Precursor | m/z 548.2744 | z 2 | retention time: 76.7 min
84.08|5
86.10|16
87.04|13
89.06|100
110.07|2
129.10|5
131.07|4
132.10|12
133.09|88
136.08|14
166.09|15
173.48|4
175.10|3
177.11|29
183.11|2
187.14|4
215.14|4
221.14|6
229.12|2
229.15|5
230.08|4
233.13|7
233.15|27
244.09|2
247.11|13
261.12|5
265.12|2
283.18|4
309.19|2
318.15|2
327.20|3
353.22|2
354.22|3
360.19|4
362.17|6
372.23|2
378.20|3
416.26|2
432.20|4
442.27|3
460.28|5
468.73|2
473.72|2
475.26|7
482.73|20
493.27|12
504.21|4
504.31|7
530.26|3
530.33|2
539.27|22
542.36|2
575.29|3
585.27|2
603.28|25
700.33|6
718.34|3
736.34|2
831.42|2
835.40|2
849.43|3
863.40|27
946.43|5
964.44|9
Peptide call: VM(+15.99)IGGEPYTL (prob. 99%)
Formula: C49H78N10O16S
Theoretical neutral mass: 1094.5318 Da
Explained intensity: 39%
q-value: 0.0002
From protein: Cell division control protein 42 homolog (CDC42, P60953)
Residues: 44-53
Order not fixed by the main ion series: V1-M2, G4-E6
Labelled peaks: immonium L/I at 86.10 | y1 at 132.10 | immonium Y at 136.08 | b2-64 at 183.11 | y2-18 at 215.14 | y2 at 233.15 | int(GGE) at 244.09 | b2 at 247.11 | int(M(+15.99)IG) at 318.15 | b4-64 at 353.22 | b3 at 360.19 | int(PYT) at 362.17 | y3-18 at 378.20 | y4-18 at 475.26 | y4 at 493.27 | precursor-18^2+ at 539.27 | a6 at 575.29 | b6-18 at 585.27 | b6 at 603.28 | b7 at 700.33 | y7-18 at 718.34 | y7 at 736.34 | y8-18 at 831.42 | a8 at 835.40 | y8 at 849.43 | b8 at 863.40 | b9-18 at 946.43 | b9 at 964.44

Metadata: The sample material stems from Homo sapiens. Conditions of this sample: run type: fraction series; strain: SK-N-MC expressing HLA-A*02:01; material: cells; health: Ewing sarcoma; treatment: interferon gamma; dose: 100 IU/mL; time: 24 h; extract: HLA class I peptides (bb7.2 immunoprecipitation); fraction: 3. Take into account that no protease digestion was applied to these peptides. These are HCD spectra acquired on Orbitrap Fusion.